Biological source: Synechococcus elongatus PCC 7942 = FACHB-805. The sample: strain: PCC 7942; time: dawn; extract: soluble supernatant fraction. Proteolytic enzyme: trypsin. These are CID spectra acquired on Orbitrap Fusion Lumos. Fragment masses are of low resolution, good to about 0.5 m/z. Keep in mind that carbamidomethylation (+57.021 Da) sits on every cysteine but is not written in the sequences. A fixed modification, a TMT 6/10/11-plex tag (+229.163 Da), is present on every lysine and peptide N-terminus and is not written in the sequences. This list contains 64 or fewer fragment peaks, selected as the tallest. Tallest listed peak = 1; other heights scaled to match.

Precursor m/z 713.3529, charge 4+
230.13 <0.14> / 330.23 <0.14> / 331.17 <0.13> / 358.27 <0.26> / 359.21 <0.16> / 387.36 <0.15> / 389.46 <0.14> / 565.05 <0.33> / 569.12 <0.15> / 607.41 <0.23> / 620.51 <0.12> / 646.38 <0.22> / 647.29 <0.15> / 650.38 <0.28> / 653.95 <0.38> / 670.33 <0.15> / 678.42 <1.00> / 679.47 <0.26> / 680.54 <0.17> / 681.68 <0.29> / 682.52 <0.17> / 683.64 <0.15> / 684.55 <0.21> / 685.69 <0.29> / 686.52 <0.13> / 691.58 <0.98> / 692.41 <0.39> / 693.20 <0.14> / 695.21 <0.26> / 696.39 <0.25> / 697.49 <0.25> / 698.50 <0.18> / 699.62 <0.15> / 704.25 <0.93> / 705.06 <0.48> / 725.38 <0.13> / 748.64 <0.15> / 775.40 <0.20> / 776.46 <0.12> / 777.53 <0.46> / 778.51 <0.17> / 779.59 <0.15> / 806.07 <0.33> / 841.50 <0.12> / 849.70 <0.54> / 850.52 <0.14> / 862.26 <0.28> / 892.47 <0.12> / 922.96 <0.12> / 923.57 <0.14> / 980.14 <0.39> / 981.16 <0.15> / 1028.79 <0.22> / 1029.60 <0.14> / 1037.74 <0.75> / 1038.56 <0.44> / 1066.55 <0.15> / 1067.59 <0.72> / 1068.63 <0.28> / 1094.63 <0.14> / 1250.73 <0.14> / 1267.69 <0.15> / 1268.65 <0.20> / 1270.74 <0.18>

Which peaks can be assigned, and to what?
y9++: 565.05
y11++ +PR: 691.58
y12++ +N: 748.64
y13++ +D: 806.07
y14++ +S: 849.70
y15++ +M(ox): 922.96
y17++ +GG: 980.14
y17+++: 653.95
y18++ +D: 1037.74
b3+ +TYL: 607.41
b5+ +AV: 777.53
b6+ +D: 892.47
b14++: 862.26
y10-NH3+: 1267.69
b4+ or b11++: 678.42
b5+ M+1: 778.51

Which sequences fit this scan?
TYLAVDGGM(ox)SDNPRPITYQSTYR
Match confidence: 99%
Not ruled out: none

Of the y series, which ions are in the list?
y9, y11, y12, y13, y14, y15, y17 and y18.

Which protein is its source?
Diaminopimelate decarboxylase (lysA, Q31RM5), residues 343 to 365.